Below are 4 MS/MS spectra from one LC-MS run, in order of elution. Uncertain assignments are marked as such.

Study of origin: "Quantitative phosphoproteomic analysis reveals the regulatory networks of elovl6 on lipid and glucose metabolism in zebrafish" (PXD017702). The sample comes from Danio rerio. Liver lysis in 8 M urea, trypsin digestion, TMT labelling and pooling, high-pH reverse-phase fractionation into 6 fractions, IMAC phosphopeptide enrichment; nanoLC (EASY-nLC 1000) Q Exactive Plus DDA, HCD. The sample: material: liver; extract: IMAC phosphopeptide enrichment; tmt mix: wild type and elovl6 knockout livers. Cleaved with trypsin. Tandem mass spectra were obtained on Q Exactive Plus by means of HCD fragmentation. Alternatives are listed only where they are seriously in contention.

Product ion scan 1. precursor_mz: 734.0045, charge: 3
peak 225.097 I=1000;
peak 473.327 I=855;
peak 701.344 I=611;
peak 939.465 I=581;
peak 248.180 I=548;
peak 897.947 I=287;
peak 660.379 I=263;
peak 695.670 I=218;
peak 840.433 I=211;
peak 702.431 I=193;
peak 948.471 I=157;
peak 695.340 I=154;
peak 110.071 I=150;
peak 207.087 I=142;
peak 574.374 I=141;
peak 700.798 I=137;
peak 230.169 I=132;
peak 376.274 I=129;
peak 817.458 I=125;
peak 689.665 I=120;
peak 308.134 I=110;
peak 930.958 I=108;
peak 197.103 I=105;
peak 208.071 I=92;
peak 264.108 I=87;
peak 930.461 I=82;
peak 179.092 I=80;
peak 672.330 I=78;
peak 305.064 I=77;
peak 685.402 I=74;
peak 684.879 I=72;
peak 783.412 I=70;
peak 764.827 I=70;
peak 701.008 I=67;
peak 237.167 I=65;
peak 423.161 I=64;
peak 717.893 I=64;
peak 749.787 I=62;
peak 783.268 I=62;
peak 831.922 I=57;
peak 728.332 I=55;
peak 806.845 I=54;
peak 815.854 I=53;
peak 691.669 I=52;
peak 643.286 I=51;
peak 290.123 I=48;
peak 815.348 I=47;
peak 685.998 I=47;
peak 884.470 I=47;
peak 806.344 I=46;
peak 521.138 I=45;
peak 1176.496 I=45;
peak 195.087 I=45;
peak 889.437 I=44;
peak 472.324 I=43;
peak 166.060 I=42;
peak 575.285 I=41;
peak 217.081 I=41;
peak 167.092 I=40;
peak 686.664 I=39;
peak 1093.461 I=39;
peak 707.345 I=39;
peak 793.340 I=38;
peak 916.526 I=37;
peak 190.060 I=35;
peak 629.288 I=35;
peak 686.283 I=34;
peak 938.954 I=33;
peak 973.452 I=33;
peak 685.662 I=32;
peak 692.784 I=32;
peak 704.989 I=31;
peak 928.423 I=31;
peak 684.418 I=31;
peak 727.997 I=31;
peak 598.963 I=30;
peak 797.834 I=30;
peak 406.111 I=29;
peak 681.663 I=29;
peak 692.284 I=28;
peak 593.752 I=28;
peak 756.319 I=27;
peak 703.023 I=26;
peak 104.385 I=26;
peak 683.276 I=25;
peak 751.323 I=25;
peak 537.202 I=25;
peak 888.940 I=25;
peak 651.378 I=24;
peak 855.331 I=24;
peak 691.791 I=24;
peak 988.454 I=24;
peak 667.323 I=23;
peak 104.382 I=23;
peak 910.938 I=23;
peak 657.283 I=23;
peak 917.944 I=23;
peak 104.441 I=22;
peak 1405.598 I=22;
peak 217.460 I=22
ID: (+229.16)-SHT(+79.97)DNMDSSVDQTPK(+229.16) [toss-up, 45%]; (+229.16)-S(+79.97)HTDNMDSSVDQTPK(+229.16) [long shot, 25%]; (+229.16)-SHTDNMDS(+79.97)SVDQTPK(+229.16) [long shot, 10%]; (+229.16)-SHTDNMDSS(+79.97)VDQTPK(+229.16) [long shot, 5%]
The fragments leave the site open.
Annotation for the first candidate:
376.274: y1
473.327: y2
237.167: y2++
574.374: y3
702.431: y4
817.458: y5
916.526: y6
749.787: b11++
684.418: y4-H2O
685.402: y4-NH3
593.752: b9-H3PO4++
643.286: b10-H3PO4++
700.798: b11-H3PO4++
764.827: b12-H3PO4++
815.348: b13-H3PO4++
855.331: b13-H2O++
701.344: precursor-H3PO4+++
727.997: precursor-H2O+++
728.332: precursor-NH3+++
110.071: immonium H
230.169: intact tag
815.854: b13-H3PO4++ M+1

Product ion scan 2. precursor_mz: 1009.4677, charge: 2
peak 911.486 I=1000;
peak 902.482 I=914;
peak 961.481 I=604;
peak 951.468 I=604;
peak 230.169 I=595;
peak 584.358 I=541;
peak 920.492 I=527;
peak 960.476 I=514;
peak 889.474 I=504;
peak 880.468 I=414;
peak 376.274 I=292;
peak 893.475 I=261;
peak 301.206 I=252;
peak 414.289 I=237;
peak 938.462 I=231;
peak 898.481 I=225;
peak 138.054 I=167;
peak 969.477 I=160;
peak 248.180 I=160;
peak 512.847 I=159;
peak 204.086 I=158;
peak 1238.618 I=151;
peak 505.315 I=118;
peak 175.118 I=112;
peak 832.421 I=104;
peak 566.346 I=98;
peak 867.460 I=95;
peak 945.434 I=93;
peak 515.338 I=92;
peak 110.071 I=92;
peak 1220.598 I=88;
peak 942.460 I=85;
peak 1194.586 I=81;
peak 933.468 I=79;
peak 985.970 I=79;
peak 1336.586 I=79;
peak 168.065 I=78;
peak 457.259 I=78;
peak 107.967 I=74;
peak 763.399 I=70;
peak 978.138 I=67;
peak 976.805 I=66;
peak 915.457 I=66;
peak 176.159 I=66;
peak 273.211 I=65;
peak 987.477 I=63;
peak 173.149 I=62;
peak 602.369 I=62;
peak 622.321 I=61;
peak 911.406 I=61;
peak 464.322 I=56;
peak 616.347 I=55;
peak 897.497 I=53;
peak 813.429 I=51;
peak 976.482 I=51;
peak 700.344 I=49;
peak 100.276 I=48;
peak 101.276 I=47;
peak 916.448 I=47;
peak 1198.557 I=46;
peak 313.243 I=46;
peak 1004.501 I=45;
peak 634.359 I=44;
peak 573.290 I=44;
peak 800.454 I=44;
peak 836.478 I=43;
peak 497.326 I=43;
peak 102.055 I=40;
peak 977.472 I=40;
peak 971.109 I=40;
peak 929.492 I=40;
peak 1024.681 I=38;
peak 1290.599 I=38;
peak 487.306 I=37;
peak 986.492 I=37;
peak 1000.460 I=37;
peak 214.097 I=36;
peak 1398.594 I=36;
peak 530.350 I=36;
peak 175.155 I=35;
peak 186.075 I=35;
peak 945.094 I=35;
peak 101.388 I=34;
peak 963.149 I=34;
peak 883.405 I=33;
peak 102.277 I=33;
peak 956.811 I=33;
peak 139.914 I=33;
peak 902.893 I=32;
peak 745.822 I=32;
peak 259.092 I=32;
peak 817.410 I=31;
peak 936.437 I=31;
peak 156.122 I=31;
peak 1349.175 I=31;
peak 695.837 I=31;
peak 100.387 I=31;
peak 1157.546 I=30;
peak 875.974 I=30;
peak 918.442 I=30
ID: (+229.16)-ALTS(+79.97)PHATS(+79.97)EEEK(+229.16) [very likely, 90%]; (+229.16)-ALTS(+79.97)PHAT(+79.97)SEEEK(+229.16) [long shot, 5%]
The fragments leave the site open.
Annotation for the first candidate:
376.274: y1
505.315: y2
634.359: y3
763.399: y4
1336.586: y9
301.206: b1
414.289: b2
515.338: b3
916.448: b6
987.477: b7
487.306: y2-H2O
616.347: y3-H2O
832.421: y5-H3PO4
933.468: y6-H3PO4
1004.501: y7-H3PO4
1238.618: y9-H3PO4
497.326: b3-H2O
584.358: b4-H3PO4
969.477: b7-H2O
1157.546: b9-H3PO4
273.211: a1
960.476: precursor-H3PO4++
1000.460: precursor-H2O++
102.055: immonium E
110.071: immonium H
230.169: intact tag

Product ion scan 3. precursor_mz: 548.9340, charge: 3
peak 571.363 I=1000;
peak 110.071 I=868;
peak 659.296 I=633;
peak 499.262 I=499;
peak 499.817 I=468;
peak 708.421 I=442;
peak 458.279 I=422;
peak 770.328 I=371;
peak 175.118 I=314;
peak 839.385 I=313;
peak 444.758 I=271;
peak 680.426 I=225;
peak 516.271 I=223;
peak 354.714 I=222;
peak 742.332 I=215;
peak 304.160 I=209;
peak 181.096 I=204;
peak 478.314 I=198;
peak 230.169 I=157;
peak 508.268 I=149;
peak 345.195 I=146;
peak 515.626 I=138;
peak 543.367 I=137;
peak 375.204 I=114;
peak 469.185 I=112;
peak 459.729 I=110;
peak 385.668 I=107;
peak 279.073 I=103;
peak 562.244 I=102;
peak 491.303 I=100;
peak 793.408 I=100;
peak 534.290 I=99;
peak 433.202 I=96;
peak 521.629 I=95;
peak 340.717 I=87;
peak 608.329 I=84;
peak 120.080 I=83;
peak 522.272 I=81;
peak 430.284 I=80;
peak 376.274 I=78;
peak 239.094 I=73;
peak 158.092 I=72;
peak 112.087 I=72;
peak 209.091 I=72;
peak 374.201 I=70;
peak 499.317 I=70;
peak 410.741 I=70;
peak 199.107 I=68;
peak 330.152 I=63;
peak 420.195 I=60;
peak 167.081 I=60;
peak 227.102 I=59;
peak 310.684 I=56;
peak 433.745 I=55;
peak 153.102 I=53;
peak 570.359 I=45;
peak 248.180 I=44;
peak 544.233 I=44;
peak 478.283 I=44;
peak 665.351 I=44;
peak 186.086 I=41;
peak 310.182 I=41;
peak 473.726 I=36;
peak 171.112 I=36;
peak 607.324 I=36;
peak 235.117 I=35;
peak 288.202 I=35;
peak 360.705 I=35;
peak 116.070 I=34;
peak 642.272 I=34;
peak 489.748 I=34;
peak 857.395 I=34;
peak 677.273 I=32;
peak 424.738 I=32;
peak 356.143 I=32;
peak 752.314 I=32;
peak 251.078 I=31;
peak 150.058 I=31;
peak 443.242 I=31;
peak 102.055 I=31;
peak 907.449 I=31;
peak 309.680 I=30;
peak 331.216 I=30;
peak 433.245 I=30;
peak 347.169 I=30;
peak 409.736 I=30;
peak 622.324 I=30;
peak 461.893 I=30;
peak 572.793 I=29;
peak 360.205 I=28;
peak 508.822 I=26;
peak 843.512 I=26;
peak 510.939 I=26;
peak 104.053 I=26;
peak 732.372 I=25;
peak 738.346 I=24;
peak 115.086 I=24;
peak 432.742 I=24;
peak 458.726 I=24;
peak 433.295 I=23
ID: (+229.16)-DLLHPT(+79.97)PEEER [near certain, 99%]
Annotation:
175.118: y1
304.160: y2
433.202: y3
562.244: y4
659.296: y5
330.152: y5++
469.185: y7++
345.195: b1
458.279: b2
571.363: b3
708.421: b4
354.714: b4++
158.092: y1-NH3
544.233: y4-H2O
642.272: y5-NH3
742.332: y6-H3PO4
839.385: y7-H3PO4
420.195: y7-H3PO4++
444.758: b6-H3PO4++
622.324: b9-H3PO4++
430.284: a2
543.367: a3
680.426: a4
516.271: precursor-H3PO4+++
199.107: int. PE-CO
209.091: int. PE-H2O
227.102: int. PE
235.117: int. HP
251.078: int. PT(+79.97)-CO
279.073: int. PT(+79.97)
356.143: int. PEE
102.055: immonium E
110.071: immonium H
112.087: immonium R-NH3
230.169: intact tag

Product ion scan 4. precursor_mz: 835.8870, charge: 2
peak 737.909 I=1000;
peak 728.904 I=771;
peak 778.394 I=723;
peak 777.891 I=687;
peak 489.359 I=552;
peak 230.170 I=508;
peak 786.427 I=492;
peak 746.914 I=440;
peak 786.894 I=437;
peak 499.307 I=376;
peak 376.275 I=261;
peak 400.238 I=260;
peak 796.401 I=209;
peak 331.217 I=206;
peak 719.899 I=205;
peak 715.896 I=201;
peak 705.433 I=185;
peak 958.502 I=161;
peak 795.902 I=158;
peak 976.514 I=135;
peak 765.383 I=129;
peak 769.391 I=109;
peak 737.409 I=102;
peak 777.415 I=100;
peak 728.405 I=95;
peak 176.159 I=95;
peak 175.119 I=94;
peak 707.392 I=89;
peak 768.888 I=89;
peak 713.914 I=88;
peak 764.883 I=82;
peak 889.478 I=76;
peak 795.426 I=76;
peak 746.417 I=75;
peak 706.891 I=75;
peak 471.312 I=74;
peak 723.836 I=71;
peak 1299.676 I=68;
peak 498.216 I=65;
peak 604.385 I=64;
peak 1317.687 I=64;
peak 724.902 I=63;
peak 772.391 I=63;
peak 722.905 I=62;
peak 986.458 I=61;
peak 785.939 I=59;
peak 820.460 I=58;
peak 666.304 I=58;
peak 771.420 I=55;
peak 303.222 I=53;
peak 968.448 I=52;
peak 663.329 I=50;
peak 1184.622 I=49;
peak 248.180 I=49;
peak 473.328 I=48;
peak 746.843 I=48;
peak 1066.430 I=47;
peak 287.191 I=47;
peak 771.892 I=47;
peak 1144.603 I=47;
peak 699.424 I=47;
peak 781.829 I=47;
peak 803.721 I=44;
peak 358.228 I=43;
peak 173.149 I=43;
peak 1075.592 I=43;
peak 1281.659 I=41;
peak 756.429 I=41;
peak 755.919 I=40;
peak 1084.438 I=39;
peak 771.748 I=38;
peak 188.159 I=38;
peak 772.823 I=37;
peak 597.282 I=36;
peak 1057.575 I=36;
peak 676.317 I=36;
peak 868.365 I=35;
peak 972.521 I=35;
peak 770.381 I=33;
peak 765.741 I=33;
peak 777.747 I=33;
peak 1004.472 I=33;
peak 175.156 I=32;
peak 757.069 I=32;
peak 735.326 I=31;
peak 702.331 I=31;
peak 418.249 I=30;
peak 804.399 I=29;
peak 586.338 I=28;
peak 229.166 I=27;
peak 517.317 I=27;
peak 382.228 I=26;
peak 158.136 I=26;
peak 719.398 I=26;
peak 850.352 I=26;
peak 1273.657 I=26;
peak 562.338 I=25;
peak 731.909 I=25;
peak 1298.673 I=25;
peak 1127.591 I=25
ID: (+229.16)-TS(+79.97)VSS(+79.97)DTDLK(+229.16) [very likely, 95%]
Annotation:
376.275: y1
489.359: y2
604.385: y3
705.433: y4
820.460: y5
331.217: b1
498.216: b2
597.282: b3
889.478: y6-H3PO4
976.514: y7-H3PO4
400.238: b2-H3PO4
499.307: b3-H3PO4
586.338: b4-H3PO4
666.304: b4-H2O
868.365: b6-H3PO4
1084.438: b8-H3PO4
303.222: a1
786.894: precursor-H3PO4++
230.170: intact tag